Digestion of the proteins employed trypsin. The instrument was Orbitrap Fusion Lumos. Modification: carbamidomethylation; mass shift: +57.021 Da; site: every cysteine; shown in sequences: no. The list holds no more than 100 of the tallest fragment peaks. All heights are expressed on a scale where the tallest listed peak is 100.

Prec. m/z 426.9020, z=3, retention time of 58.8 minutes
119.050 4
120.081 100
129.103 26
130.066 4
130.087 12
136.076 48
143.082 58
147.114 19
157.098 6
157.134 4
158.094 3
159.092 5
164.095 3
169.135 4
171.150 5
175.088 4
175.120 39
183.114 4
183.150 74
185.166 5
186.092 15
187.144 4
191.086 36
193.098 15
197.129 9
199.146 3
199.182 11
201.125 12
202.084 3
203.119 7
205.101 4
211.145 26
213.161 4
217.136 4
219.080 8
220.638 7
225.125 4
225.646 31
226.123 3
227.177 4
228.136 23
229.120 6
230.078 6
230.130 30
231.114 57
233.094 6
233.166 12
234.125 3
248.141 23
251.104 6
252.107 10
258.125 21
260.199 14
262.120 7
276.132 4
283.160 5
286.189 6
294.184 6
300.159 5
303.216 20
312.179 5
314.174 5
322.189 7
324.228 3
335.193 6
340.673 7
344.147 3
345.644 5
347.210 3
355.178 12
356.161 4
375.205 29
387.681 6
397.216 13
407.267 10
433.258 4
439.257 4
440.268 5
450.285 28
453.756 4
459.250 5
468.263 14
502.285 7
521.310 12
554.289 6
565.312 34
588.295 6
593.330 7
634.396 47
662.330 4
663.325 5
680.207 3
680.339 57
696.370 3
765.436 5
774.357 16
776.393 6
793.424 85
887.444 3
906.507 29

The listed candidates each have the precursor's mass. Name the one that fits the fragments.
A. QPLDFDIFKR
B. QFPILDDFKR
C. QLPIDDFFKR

B; QFPILDDFKR. Counting the matched b and y ions gives 5 for A, 14 for B and 4 for C.

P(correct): 0.99
Labelled peaks: imm F (120.081); y1-NH3 (158.094); y1 (175.120); y3++ (225.646); a2 (248.141); b2-H2O (258.125); b2 (276.132); y4++ (283.160); y2-NH3 (286.189); y2 (303.216); PIL internal (324.228); y8+++ (335.193); y5++ (340.673); LDD internal (344.147); b3-H2O (355.178); b3-NH3 (356.161); y6++ (397.216); y3-NH3 (433.258); PILD internal (439.257); y3 (450.285); y7++ (453.756); b4-H2O (468.263); y8++ (502.285); PILDD internal (554.289); y4 (565.312); y5-H2O (662.330); y5 (680.339); b6-H2O (696.370); y6-NH3 (776.393); y6 (793.424); y7 (906.507)